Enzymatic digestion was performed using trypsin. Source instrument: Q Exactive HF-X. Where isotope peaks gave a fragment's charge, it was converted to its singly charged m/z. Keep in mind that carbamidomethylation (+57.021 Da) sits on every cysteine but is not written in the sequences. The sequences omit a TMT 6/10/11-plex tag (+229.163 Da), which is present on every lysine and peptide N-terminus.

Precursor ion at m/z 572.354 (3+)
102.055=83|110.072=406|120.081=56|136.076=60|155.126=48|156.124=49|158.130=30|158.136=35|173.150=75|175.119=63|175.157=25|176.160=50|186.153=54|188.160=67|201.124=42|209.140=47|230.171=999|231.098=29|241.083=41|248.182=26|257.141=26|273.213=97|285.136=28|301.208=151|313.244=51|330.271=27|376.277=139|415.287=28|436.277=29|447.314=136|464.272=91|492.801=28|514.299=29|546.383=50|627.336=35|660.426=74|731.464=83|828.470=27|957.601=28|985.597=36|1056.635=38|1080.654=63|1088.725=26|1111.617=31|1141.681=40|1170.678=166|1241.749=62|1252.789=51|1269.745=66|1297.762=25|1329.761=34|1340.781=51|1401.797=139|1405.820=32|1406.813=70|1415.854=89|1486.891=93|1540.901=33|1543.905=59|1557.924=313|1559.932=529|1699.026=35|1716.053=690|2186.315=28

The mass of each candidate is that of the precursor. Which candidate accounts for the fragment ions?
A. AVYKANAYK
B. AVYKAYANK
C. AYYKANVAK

C fits best.

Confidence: 0.99
Identified fragments: y1 376.277 | y2 447.314 | y3 546.383 | y4 660.426 | y5 731.464 | y6 1088.725 | b1 301.208 | b2 464.272 | b3 627.336 | b4 2+ 492.801 | a1 273.213 | a2 436.277 | immonium Y 136.076 | tag ion 230.171